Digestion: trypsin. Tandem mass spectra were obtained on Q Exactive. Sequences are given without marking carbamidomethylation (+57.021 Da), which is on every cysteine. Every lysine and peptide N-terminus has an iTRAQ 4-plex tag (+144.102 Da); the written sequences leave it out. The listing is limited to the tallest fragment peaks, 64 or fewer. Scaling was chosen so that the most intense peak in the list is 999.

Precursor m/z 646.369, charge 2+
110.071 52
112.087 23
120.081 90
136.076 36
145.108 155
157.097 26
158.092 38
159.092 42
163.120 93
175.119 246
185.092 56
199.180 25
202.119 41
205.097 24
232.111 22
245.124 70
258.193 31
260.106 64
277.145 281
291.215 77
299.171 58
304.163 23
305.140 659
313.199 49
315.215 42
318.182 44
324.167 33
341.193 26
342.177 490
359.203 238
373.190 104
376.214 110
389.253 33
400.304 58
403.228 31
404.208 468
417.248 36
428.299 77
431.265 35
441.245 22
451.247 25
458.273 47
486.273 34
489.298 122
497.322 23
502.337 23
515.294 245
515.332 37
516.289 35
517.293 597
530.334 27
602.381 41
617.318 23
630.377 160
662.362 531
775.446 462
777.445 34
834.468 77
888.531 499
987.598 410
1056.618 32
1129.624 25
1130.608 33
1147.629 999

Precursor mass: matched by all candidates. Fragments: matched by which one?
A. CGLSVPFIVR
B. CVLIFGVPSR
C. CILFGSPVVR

B
Matched b and y ions per candidate: 3 for A, 14 for B and 3 for C.

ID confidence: near certain
Peak annotations: 175.12 (y1); 359.20 (y3); 458.27 (y4); 515.29 (y5); 662.36 (y6); 775.45 (y7); 888.53 (y8); 987.60 (y9); 305.14 (b1); 404.21 (b2); 517.29 (b3); 630.38 (b4); 777.45 (b5); 834.47 (b6); 158.09 (y1-NH3); 245.12 (y2-NH3); 341.19 (y3-H2O); 342.18 (y3-NH3); 441.25 (y4-NH3); 277.15 (a1); 376.21 (a2); 489.30 (a3); 602.38 (a4); 157.10 (internal GV); 185.09 (internal PS); 205.10 (internal FG); 304.16 (internal FGV); 318.18 (internal IFG); 417.25 (internal IFGV); 431.27 (internal LIFG); 112.09 (imm. R-NH3); 120.08 (imm. F); 145.11 (whole tag)